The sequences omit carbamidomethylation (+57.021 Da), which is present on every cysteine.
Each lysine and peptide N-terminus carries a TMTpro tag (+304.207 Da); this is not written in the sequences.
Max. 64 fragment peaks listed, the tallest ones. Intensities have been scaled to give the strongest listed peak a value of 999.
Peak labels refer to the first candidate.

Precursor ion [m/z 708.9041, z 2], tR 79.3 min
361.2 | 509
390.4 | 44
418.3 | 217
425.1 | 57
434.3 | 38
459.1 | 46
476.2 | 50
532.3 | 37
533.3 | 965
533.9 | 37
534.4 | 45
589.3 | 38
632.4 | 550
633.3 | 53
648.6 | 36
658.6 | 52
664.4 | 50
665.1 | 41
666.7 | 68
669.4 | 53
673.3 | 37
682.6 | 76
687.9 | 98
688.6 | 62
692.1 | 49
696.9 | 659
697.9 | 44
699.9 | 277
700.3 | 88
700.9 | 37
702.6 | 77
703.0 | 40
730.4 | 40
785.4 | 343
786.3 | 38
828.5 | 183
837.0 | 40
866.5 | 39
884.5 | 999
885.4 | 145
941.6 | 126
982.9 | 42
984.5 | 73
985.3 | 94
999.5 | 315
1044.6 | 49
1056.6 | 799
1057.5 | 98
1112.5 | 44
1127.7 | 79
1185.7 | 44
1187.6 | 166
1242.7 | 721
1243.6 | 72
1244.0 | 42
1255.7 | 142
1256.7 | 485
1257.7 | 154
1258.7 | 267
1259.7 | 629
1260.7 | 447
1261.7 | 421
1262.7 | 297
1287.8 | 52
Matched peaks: 361.2 -> y3 +ADR, 476.2 -> y4 +D, 589.3 -> y5 +L, 785.4 -> y7 +PV, 884.5 -> y8 +V, 999.5 -> y9 +D, 418.3 -> b1 +L, 533.3 -> b2 +D, 632.4 -> b3 +V, 828.5 -> b5 +PV, 941.6 -> b6 +L, 1056.6 -> b7 +D, 1127.7 -> b8 +A, 1242.7 -> b9 +D, 459.1 -> y4-NH3, 866.5 -> y8-H2O, 390.4 -> a1, 699.9 -> p-H2O++, 633.3 -> b3 M+1, 786.3 -> y7 M+1, 885.4 -> y8 M+1, 1057.5 -> b7 M+1, 1243.6 -> b9 M+1
Sequences that fit:
#1 LDVPVLDADR (99%)
Elemental formula: C56[13C]7H106N14[15N]2O20; Theoretical neutral mass: 1415.7945 Da; Share of listed intensity explained: 56%; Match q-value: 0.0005; Organism: Streptomyces formicae; Neutral mass: 1415.794 Da

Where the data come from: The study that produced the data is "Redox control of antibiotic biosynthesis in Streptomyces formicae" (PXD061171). The sample originates from Streptomyces formicae. The sample: material: whole-cell biomass; medium: SFM agar; time: 5 days growth. Digest: trypsin. Spectra were acquired by CID fragmentation; the instrument was Orbitrap Eclipse. Fragment masses are of low resolution, good to about 0.5 m/z.